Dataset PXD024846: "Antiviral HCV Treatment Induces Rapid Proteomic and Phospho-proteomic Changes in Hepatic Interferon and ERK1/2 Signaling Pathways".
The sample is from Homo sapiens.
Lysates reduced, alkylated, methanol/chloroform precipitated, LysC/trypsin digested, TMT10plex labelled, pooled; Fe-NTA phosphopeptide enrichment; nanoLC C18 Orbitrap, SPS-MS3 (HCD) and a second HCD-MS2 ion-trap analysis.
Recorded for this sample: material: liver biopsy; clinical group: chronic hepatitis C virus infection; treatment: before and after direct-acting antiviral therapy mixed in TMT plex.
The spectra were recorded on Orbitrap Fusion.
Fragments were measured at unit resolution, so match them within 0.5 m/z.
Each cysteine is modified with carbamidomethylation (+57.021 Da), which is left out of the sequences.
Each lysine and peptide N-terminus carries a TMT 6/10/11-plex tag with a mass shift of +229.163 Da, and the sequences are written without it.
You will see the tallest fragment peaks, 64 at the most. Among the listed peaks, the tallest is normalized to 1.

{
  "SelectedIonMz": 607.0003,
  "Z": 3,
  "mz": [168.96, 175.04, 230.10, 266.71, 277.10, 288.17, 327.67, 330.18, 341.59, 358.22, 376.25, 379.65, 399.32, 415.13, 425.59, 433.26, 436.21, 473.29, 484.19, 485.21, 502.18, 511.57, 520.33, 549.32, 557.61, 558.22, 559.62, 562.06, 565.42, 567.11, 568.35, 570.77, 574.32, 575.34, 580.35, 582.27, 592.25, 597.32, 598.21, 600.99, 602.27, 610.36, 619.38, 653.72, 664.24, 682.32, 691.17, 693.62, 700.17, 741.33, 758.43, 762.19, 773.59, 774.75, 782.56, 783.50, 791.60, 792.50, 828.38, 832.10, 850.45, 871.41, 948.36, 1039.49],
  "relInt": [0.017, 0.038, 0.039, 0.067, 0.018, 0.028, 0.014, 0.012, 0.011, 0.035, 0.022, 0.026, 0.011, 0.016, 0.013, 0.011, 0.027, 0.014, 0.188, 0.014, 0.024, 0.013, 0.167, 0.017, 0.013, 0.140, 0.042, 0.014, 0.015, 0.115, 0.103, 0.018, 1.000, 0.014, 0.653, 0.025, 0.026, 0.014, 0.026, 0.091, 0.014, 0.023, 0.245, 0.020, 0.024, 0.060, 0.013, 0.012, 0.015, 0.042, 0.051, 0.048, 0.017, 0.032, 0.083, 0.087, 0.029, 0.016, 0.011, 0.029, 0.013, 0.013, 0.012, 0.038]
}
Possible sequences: {"QGS(ph)PTPALPEKR": 0.90, "QGSPT(ph)PALPEKR": 0.10}
The peaks do not settle the modification site.
Formula: C71[13C]8H134N19[15N]2O25P
Bonds covered: 6 of 11
Protein match: Tensin-1 (TNS1, Q9HBL0)
Position in protein: 1483-1494
Species: Homo sapiens
Residues whose order the peaks leave open: G2-S3, P4-T5, P6-L8, P9-E10
What each peak is for the leading candidate: 175.04 is y_1 | 266.71 is y_2 2+ | 358.22 is b_1 | 379.65 is y_4 2+ | 484.19 is b_3-H3PO4 | 485.21 is b_3-H3PO4 M+1 | 520.33 is y_7 2+ | 574.32 is p-H3PO4 3+ | 582.27 is b_3 | 600.99 is p-H2O 3+ | 610.36 is y_9-H2O 2+ | 619.38 is y_9 2+ | 741.33 is y_4-NH3 | 758.43 is y_4 | 850.45 is b_7-H3PO4 | 1039.49 is y_7